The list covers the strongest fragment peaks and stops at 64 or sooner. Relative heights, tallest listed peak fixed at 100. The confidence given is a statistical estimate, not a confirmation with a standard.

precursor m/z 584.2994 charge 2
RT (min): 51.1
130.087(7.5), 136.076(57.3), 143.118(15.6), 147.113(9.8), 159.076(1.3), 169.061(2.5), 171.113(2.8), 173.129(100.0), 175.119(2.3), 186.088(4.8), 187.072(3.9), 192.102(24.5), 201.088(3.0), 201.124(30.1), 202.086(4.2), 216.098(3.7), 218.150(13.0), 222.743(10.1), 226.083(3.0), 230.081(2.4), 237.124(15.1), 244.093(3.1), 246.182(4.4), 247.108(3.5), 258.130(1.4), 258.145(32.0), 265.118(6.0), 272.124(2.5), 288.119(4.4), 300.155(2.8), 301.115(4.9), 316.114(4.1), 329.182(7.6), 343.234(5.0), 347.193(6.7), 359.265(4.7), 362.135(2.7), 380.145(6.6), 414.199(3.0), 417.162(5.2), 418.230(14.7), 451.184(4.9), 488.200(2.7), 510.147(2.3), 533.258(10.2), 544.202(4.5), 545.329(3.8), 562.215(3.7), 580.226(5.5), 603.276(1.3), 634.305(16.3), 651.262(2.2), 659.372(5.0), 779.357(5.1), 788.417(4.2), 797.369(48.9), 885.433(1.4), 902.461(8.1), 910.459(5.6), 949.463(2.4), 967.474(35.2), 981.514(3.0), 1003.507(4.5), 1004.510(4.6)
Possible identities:
1) SLGIYTDAEAK, probability 0.99
Mods: none | Error: +2.0 ppm | Precursor neutral mass: 1166.584 Da
What each peak is: y1-NH3 at 130.087, immonium Y at 136.076, internal LG-CO at 143.118, y1 at 147.113, internal DA-CO at 159.076, internal LG at 171.113, a2 at 173.129, internal DA at 187.072, internal AE at 201.088, b2 at 201.124, y2 at 218.150, internal YT-CO at 237.124, internal YT-H2O at 247.108, y5-H2O++ at 258.130, b3 at 258.145, internal YT at 265.118, internal AEA at 272.124, internal TDA at 288.119, internal DAE at 316.114, y3-H2O at 329.182, y3 at 347.193, internal YTD-H2O at 362.135, internal YTD at 380.145, internal TDAE at 417.162, y4 at 418.230, internal YTDA at 451.184, y5 at 533.258, y6 at 634.305, y7-H2O at 779.357, y7 at 797.369, y8 at 910.459, y9-H2O at 949.463, y9 at 967.474

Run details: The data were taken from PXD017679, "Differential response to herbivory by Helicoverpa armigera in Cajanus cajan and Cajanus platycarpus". In terms of species, the sample is from Cajanus cajan. Sample conditions: material: leaf. Cleaved with trypsin. Instrument for these spectra: Q Exactive HF.